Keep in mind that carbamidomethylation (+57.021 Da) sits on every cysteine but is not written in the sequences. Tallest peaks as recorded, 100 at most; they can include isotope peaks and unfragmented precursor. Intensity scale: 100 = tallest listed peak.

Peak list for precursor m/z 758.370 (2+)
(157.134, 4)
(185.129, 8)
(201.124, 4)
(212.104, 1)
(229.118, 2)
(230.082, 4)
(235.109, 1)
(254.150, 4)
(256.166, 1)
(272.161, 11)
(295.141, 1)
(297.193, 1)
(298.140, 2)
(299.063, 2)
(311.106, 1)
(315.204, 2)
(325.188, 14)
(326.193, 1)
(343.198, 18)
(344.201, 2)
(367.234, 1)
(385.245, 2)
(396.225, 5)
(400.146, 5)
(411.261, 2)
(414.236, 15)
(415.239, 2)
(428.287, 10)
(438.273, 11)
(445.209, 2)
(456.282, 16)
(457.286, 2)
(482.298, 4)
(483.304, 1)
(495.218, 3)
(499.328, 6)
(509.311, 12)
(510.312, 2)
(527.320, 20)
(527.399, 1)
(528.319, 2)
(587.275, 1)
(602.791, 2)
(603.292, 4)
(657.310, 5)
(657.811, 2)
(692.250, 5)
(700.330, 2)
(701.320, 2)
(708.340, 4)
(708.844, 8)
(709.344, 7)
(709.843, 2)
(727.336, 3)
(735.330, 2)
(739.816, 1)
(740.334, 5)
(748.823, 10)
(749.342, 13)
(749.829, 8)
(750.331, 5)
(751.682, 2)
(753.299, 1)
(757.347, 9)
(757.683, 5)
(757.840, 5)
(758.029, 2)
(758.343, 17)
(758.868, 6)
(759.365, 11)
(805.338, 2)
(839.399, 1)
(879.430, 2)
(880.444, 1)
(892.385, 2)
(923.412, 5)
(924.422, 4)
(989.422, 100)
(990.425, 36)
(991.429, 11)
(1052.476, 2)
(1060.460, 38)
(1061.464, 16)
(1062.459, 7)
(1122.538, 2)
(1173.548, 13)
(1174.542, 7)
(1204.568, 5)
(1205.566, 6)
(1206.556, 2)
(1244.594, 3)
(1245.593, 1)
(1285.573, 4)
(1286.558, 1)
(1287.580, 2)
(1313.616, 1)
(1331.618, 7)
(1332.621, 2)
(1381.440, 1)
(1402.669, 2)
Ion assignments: 400.146 = y3 +HED | 692.250 = y5 +YE | 805.338 = y6 +I | 892.385 = y7 +S | 989.422 = y8 +P | 495.218 = y8²⁺ | 1060.460 = y9 +A | 1173.548 = y10 +L | 587.275 = y10²⁺ | 1244.594 = y11 +A | 1331.618 = y12 +S | 1402.669 = y13 +A | 185.129 = b2 +LA | 272.161 = b3 +S | 343.198 = b4 +A | 456.282 = b5 +L | 527.320 = b6 +A | 1313.616 = y12-H2O | 657.310 = y12-H2O²⁺ | 254.150 = b3-H2O | 325.188 = b4-H2O | 438.273 = b5-H2O | 509.311 = b6-H2O | 157.134 = a2 | 315.204 = a4 | 428.287 = a5 | 499.328 = a6 | 201.124 = int. SI | 256.166 = int. ALA | 326.193 = b4-H2O iso1 | 344.201 = b4 iso1 | 457.286 = b5 iso1 | 510.312 = b6-H2O iso1 | 528.319 = b6 iso1 | 657.811 = y12-H2O²⁺ iso1 | 990.425 = y8 iso1 | 991.429 = y8 iso2 | 1061.464 = y9 iso1 | 1062.459 = y9 iso2 | 1174.542 = y10 iso1 | 1245.593 = y11 iso1 | 1332.621 = y12 iso1
Likeliest peptide: LASALAPSIYEHED
Confidence: firm
Could also be: none in contention
Mods: none; Molecular formula: C67H102N16O24; Theoretical neutral mass: 1514.7253 Da; From protein: DNA replication licensing factor MCM4 (MCM4, P33991); Position in protein: 462-475; Protein's organism: Homo sapiens; Measured neutral mass: 1514.725 Da

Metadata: organism=Homo sapiens. Method used for fragmentation: HCD.